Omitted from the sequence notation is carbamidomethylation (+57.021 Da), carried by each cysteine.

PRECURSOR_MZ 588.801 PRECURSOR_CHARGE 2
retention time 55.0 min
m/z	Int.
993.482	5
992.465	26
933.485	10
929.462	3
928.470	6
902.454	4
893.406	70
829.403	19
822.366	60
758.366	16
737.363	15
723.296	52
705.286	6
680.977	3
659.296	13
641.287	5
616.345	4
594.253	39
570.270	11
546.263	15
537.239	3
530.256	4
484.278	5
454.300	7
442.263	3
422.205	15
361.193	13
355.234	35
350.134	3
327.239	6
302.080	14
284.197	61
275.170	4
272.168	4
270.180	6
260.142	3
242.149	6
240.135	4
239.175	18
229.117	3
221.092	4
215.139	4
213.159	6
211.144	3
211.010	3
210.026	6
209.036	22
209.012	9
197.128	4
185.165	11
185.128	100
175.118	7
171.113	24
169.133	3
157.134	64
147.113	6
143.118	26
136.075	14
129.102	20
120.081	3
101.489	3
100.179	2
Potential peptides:
* ALVAVEGDM[+15.9949]QK (99%)
Formula: C49H85N13O18S; Backbone bonds with an ion: 9 of 10; Source protein: Elongation factor Ts (tsf, A0A3Q8CM13); Location: 26-36; Precursor neutral mass: 1175.587 Da; Order taken from the database: A1-L2
Matched peaks: 129.102 is y1-H2O | 143.118 is internal VA-CO | 147.113 is y1 | 157.134 is a2 | 171.113 is internal VA | 185.128 is b2 | 185.165 is internal LV-CO | 213.159 is internal LV | 229.117 is internal VE | 270.180 is internal VAV | 275.170 is y2 | 284.197 is b3 | 327.239 is a4 | 355.234 is b4 | 422.205 is y3 | 454.300 is b5 | 530.256 is y5-CH4SO | 537.239 is y4 | 594.253 is y5 | 659.296 is y6-CH4SO | 705.286 is y6-H2O | 723.296 is y6 | 758.366 is y7-CH4SO | 822.366 is y7 | 829.403 is y8-CH4SO | 893.406 is y8 | 928.470 is y9-CH4SO | 992.465 is y9

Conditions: The sample: organism: Liquorilactobacillus hordei; strain: TMW 1.1822; material: whole culture cells; treatment: none (single culture); time: 10 hour; medium: water kefir medium. Digestion was done with trypsin. For these measurements the instrument was Q Exactive HF and fragmentation was done by HCD.